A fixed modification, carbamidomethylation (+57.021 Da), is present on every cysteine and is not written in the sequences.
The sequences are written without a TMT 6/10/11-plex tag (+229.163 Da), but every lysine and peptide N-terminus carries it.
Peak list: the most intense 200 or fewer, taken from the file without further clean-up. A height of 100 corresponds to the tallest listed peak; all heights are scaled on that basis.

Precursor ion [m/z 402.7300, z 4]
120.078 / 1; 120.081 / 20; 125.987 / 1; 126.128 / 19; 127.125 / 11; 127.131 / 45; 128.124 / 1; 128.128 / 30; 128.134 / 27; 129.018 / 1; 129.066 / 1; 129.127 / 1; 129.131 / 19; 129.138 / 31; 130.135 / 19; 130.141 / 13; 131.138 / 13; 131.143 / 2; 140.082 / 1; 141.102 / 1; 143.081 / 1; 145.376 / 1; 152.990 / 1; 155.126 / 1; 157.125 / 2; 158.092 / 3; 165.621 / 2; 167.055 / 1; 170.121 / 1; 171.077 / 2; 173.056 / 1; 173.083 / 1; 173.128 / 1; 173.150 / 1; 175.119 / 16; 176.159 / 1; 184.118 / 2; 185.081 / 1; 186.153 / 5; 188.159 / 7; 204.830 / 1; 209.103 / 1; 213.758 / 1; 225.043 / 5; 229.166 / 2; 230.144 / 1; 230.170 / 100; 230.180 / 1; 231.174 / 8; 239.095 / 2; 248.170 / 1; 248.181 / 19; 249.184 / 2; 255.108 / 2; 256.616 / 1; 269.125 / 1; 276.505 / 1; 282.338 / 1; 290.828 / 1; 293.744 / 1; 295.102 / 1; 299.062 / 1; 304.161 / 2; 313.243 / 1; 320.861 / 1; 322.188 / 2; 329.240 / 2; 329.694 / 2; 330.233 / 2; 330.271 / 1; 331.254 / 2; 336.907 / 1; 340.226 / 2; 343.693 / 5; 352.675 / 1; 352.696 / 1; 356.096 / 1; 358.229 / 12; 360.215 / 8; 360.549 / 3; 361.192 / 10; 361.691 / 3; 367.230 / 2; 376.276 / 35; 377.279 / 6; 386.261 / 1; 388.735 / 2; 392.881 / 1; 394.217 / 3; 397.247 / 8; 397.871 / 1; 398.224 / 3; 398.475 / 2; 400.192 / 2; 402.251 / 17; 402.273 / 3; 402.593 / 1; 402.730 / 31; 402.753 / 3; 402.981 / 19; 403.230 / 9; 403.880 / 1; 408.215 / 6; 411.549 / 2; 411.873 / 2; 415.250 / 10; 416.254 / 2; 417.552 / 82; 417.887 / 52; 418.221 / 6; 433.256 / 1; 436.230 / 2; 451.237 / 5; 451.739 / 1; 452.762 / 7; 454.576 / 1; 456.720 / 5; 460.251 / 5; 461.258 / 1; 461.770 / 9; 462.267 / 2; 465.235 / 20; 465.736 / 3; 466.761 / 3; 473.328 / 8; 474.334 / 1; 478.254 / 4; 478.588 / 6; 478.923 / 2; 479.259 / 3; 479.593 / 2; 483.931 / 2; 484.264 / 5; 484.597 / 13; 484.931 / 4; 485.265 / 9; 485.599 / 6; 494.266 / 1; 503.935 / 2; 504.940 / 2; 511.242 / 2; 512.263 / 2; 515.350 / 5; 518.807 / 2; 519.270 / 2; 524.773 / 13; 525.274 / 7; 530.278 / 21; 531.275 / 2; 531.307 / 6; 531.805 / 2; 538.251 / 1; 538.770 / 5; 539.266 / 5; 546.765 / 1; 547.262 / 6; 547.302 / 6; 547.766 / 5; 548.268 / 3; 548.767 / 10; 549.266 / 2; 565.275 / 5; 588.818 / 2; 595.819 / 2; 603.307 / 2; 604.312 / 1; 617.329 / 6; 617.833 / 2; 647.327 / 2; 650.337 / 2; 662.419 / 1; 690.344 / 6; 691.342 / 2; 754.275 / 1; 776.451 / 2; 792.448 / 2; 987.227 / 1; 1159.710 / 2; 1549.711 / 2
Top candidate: QGDRENFRK (almost certain)
Formula: C63[13C]8H116N20[15N]2O20 | Calculated monoisotopic mass: 1606.8945 Da | Precursor error: -2.3 ppm | Matched intensity: 57% | Protein: DDB1- and CUL4-associated factor 1 (DCAF1, Q9Y4B6) | Protein's organism: Homo sapiens | Observed mass: 1606.891 Da
Fragment matches:
  120.081 immonium F
  126.128 reporter ion
  127.125 reporter ion
  127.131 reporter ion
  128.124 reporter ion
  128.128 reporter ion
  128.134 reporter ion
  129.127 reporter ion
  129.131 reporter ion
  129.138 reporter ion
  130.135 reporter ion
  130.141 reporter ion
  131.138 reporter ion
  131.143 reporter ion
  230.170 cleaved tag
  231.174 cleaved tag iso1
  330.233 a1+
  340.226 y3++
  343.693 b4++
  358.229 b1+
  360.215 y6+++
  360.549 y6+++ iso1
  376.276 y1+
  377.279 y1+ iso1
  388.735 y4-NH3++
  397.247 y4++
  398.224 precursor-H2O++++
  398.475 precursor-NH3++++
  400.192 int. REN
  402.730 precursor++++
  402.981 precursor++++ iso1
  403.230 precursor++++ iso2
  408.215 b5++
  411.549 b8+++
  415.250 b2+
  416.254 b2+ iso1
  418.221 int. NFR
  452.762 y5-H2O++
  456.720 b6-NH3++
  461.770 y5++
  462.267 y5++ iso1
  465.235 b6++
  465.736 b6++ iso1
  512.263 b3-H2O+
  515.350 y2-NH3+
  530.278 b3+
  531.307 y6-NH3++
  531.805 y6-NH3++ iso1
  538.770 b7++
  539.266 b7++ iso1
  547.262 int. RENF
  548.268 int. RENF iso1
  549.266 int. RENF iso2
  588.818 y7-NH3++
  617.329 y8-NH3++
  617.833 y8-NH3++ iso1
  662.419 y3-NH3+

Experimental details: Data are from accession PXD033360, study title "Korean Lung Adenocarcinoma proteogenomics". The sample material stems from Homo sapiens. The enzyme used for digestion was trypsin. The mass spectrometer used was Q Exactive, with HCD as the fragmentation method.